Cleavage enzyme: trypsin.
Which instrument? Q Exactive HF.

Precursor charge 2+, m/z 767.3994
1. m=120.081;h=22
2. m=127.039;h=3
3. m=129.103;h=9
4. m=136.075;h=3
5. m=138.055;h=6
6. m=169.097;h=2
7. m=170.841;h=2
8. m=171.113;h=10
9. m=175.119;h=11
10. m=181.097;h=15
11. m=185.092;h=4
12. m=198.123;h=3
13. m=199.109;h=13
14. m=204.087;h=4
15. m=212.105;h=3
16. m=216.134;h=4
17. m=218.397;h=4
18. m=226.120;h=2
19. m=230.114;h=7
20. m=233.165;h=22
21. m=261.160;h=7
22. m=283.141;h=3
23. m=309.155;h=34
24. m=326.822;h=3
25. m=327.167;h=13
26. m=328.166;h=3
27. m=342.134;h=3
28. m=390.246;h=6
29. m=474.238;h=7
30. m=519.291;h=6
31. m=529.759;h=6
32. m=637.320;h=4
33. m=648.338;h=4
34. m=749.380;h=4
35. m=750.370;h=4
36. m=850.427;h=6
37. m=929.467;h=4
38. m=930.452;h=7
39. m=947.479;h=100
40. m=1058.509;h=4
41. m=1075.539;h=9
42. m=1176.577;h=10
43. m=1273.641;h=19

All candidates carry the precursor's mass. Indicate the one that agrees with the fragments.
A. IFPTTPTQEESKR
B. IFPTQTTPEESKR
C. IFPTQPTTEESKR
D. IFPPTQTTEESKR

C
Compare the matched b and y ions: 9 for A, 11 for B, 13 for C and 10 for D.

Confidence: 99%
Fragment ions: y1 at 175.119 | y3 at 390.246 | y4 at 519.291 | y5 at 648.338 | y6 at 749.380 | y7 at 850.427 | y8 at 947.479 | y8++ at 474.238 | y9 at 1075.539 | y10 at 1176.577 | y11 at 1273.641 | y11++ at 637.320 | b2 at 261.160 | y8-H2O at 929.467 | y8-NH3 at 930.452 | y9-NH3 at 1058.509 | y9-NH3++ at 529.759 | a2 at 233.165 | int(PT-CO) at 171.113 | int(PT-H2O) at 181.097 | int(QP-CO) at 198.123 | int(PT) at 199.109 | int(SK) at 216.134 | int(QP) at 226.120 | int(TQ) at 230.114 | int(PTQ-H2O) at 309.155 | int(PTQ) at 327.167 | imm. F at 120.081